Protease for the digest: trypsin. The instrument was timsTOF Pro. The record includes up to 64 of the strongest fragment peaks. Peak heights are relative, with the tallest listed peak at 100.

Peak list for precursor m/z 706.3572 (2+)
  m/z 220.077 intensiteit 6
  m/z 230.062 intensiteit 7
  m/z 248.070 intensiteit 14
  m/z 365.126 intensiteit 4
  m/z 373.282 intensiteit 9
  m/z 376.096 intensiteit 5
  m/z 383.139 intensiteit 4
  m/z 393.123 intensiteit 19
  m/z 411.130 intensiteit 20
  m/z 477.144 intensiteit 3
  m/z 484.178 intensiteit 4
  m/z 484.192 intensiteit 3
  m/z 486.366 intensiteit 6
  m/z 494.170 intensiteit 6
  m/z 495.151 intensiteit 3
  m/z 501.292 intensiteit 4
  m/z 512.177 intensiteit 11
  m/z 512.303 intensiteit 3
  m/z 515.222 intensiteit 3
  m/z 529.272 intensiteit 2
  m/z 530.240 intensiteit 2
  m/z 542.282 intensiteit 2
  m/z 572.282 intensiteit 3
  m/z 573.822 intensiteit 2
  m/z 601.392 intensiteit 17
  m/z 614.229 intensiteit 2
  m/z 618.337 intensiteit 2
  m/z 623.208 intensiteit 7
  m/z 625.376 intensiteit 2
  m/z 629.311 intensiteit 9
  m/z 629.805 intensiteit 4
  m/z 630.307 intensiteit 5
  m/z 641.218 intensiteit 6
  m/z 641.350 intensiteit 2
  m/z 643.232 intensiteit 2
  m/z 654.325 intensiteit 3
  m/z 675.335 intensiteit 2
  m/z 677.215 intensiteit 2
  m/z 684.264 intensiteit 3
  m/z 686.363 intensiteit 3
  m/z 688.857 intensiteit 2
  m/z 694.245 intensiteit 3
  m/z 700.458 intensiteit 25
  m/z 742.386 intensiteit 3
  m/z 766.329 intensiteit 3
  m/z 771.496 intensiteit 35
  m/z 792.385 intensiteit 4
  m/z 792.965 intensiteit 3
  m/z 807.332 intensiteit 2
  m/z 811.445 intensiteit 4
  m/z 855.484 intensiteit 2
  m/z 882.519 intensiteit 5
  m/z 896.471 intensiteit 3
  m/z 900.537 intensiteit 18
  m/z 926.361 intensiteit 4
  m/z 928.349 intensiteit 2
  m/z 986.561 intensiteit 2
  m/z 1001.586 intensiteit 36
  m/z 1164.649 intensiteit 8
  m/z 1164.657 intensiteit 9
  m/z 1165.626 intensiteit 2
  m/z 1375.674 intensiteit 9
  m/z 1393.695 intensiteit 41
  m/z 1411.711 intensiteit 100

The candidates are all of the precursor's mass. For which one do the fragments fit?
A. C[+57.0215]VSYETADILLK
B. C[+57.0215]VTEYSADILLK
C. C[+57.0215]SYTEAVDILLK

The answer is C. Ion matches (b and y): 4 for A, 4 for B and 14 for C.

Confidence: high, 99%
Annotated peaks: 220.077 = a2+ | 230.062 = b2-H2O+ | 248.070 = b2+ | 373.282 = y3+ | 383.139 = a3+ | 393.123 = b3-H2O+ | 411.130 = b3+ | 486.366 = y4+ | 494.170 = b4-H2O+ | 501.292 = y9++ | 512.177 = b4+ | 573.822 = y10-H2O++ | 601.392 = y5+ | 623.208 = b5-H2O+ | 641.218 = b5+ | 694.245 = b6-H2O+ | 700.458 = y6+ | 771.496 = y7+ | 882.519 = y8-H2O+ | 900.537 = y8+ | 926.361 = b8+ | 1001.586 = y9+ | 1164.649 = y10+ | 1411.711 = precursor+